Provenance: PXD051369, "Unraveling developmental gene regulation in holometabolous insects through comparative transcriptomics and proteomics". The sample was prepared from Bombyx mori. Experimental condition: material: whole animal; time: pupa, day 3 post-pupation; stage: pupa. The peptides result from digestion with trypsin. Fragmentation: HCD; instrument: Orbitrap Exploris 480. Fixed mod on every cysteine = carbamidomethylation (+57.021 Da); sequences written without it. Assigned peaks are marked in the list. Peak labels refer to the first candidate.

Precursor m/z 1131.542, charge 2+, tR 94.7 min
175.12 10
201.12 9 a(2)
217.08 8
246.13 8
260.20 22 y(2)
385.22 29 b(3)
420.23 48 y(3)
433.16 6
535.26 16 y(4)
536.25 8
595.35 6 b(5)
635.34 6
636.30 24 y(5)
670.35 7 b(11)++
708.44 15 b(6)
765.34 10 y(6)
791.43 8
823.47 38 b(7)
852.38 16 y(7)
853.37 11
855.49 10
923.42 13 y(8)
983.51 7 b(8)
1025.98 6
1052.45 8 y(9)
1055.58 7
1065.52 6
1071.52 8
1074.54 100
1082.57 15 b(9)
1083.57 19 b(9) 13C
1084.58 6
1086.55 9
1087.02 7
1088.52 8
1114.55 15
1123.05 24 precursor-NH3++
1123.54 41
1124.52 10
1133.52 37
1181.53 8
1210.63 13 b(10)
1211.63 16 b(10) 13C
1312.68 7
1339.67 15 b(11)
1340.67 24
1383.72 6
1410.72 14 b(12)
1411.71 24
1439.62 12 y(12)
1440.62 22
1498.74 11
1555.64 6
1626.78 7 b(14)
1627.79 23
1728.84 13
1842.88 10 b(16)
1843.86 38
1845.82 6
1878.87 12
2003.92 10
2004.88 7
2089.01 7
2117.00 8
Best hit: DIRPILDCVQEASETDCLK (prob. 99%)
Intensity explained: 42%
Source protein: Transferrin (692564, O97158)
Taxon: Bombyx mori
Observed mass: 2261.069 Da
Residues the ladder does not order: D1-R3, P4-I5, L18-K19